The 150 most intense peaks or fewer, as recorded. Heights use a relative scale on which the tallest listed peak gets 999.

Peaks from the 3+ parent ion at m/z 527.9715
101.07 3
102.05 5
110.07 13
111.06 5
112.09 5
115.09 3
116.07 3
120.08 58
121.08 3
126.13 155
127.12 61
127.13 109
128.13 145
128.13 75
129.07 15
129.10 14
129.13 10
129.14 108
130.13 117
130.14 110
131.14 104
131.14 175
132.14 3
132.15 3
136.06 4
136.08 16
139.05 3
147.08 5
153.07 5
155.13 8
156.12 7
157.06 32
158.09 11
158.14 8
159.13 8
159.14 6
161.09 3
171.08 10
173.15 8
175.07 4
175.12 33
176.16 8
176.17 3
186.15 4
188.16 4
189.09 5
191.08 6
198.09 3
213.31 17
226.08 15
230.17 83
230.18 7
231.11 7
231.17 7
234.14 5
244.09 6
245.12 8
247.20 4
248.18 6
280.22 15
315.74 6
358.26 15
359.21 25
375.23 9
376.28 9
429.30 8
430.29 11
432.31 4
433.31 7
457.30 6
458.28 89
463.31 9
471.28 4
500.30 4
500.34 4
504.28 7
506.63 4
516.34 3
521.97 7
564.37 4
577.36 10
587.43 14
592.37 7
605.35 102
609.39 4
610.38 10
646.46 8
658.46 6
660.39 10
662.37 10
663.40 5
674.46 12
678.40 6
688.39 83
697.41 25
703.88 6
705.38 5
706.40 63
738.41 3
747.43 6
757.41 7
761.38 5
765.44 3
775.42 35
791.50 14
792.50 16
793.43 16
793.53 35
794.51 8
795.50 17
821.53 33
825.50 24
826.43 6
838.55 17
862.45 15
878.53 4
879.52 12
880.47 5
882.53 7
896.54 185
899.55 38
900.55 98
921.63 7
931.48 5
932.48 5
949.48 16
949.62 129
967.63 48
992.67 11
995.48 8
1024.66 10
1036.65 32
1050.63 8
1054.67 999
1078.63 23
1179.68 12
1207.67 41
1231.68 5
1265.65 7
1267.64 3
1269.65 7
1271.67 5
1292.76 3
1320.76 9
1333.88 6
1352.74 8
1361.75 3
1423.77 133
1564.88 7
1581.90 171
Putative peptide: (+229.16)-K(+229.16)AYQEELSR
P(correct): 0.90
Modified residues: a TMT 6/10/11-plex tag on the N-terminus and a TMT 6/10/11-plex tag on K1; Elemental formula: C64[13C]8H118N16[15N]2O21; Calculated monoisotopic mass: 1580.8928 Da; Precursor mass error: -0.1 ppm; Cleavages seen: 7 of 8; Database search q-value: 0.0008; Protein's organism: Homo sapiens; Residues the ladder does not order: Q4-E5
Annotated peaks: 131.14 reporter ion | 1581.90 p | 126.13 reporter ion | 128.13 reporter ion | 130.13 reporter ion | 130.14 reporter ion | 127.13 reporter ion | 129.14 reporter ion | 131.14 reporter ion | 230.17 intact tag | 128.13 reporter ion | 127.12 reporter ion | 1207.67 b(6) | 793.53 a(3) | 821.53 b(3) | 175.12 y(1) | 1078.63 b(5) | 136.08 immonium Y | 587.43 b(1) | 1179.68 a(6) | 158.09 y(1)-NH3 | 129.13 reporter ion | 1320.76 b(7) | 375.23 y(3) | 995.48 y(8) | 1050.63 a(5) | 245.12 y(2)-NH3 | 231.17 intact tag M+1 | 521.97 p-H2O^3+ | 504.28 y(4) | 658.46 b(2) | 102.05 immonium E | 761.38 y(6) | 112.09 immonium R-NH3 | 132.15 reporter ion M+1 | 1292.76 a(7) | 132.14 reporter ion M+1 | 101.07 immonium Q

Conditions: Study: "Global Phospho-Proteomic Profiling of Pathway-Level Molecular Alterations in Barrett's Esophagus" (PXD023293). Species sampled: Homo sapiens. The sample: material: esophageal biopsy; multiplexed: Barrett's esophagus, paired adjacent normal and non-Barrett's control biopsies. enzyme=trypsin. Spectra from Q Exactive HF-X. The software merged each recognised isotope cluster into one peak at charge 1.